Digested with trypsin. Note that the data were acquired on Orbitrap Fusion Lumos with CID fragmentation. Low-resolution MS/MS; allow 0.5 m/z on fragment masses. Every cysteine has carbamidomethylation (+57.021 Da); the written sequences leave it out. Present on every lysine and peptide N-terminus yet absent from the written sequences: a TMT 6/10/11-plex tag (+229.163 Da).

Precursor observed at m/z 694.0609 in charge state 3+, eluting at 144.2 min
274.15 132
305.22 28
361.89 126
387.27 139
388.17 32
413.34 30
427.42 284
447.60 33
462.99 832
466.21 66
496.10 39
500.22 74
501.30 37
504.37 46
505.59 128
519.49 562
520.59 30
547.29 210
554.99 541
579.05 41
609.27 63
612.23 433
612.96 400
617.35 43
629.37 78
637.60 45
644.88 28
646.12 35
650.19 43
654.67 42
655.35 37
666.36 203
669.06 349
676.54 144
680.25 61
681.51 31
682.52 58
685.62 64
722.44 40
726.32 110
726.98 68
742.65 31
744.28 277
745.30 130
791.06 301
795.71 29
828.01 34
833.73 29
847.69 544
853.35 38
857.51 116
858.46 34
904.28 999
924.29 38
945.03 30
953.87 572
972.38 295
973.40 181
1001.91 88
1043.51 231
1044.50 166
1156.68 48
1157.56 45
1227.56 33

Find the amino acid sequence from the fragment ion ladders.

For the precursor at m/z 694.0609 in charge state 3+, the neutral mass is 2079.161 Da.

y ladder from the C-terminus, baseline water + proton = 19.018:
y2 274.15: +255.13 = possibly R + V (order not shown)
y3 387.27: +113.12 = L/I
y4 500.22: +112.95 = L/I
y5 629.37: +129.15 = E
y6 744.28: +114.91 = D
y7 857.51: +113.23 = L/I
y8 972.38: +114.87 = D
y9 1043.51: +71.13 = A
y10 1156.68: +113.17 = L/I
y11 1227.56: +70.88 = A
The last y ion falls 852.61 short of MH+, which corresponds to a stretch of undetermined residues

b ladder as read from the N-terminus, with a proton (1.007) as the base:
b2 496.10: +495.09 = possibly E + H, after taking off the terminal +229.16 (order not shown)
b3 609.27: +113.17 = L/I
b4 722.44: +113.17 = L/I
b5 853.35: +130.91 = M

These singly charged ions give only part of the sequence: [gap 495.09]LLMALADLDELL[gap 255.13]. Any L could be I.

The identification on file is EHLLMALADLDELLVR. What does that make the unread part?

- [+229.1629]-EH: calculated 495.264, observed 495.09
- VR: calculated 255.170, observed 255.13
The peptide's calculated mass is 2079.160 Da.

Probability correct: 99%
Fragment assignments: 274.15 -> y2 | 387.27 -> y3 | 500.22 -> y4 | 629.37 -> y5 | 744.28 -> y6 | 857.51 -> y7 | 972.38 -> y8 | 1043.51 -> y9 | 1156.68 -> y10 | 1227.56 -> y11 | 496.10 -> b2 | 609.27 -> b3 | 305.22 -> b3++ | 722.44 -> b4 | 361.89 -> b4++ | 853.35 -> b5 | 427.42 -> b5++ | 462.99 -> b6++ | 519.49 -> b7++ | 554.99 -> b8++ | 612.23 -> b9++ | 669.06 -> b10++ | 726.32 -> b11++ | 791.06 -> b12++ | 847.69 -> b13++ | 904.28 -> b14++ | 953.87 -> b15++ | 388.17 -> y3 13C | 745.30 -> y6 13C | 858.46 -> y7 13C | 973.40 -> y8 13C | 1044.50 -> y9 13C